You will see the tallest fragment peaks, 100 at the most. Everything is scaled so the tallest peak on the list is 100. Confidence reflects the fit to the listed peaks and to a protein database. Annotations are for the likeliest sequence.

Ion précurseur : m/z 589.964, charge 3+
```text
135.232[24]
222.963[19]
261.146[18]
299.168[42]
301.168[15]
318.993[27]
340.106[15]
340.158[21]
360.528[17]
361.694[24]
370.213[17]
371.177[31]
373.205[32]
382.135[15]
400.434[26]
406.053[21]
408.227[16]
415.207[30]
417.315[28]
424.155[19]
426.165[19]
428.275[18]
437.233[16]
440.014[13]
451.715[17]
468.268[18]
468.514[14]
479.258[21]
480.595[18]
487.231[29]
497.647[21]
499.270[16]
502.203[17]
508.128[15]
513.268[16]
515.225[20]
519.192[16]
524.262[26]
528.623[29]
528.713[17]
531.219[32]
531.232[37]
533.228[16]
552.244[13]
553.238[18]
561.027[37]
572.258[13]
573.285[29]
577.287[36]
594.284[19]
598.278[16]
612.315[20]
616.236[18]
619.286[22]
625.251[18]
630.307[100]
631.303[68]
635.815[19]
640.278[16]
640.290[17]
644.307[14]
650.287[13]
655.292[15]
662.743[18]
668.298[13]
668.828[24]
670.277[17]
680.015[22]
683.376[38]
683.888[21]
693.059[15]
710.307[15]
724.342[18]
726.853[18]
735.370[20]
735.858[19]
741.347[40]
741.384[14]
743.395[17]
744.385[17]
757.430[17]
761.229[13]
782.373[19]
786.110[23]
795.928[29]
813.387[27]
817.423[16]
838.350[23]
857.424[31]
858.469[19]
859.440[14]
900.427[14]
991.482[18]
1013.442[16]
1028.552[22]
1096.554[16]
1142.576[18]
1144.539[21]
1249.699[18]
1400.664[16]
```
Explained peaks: {"299.168": "b2", "370.213": "b3", "531.232": "y4", "630.307": "y5", "635.815": "y11++", "726.853": "y13-NH3++", "735.370": "y13++", "741.347": "b6", "743.395": "y6", "857.424": "y7", "1142.576": "y10"}
Candidate peptides:
  (+57.02)-LQAQQDAVNIVC(+57.02)HSK 75%
  anything else 25%
Observed mass: 1766.870 Da

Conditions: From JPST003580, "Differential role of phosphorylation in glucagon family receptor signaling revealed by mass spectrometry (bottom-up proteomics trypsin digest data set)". The analysed material came from Homo sapiens. Experimental condition: strain: FreeStyle 293-F; material: cells; treatment: vehicle (DMSO); time: 10 min. The sample was digested using trypsin.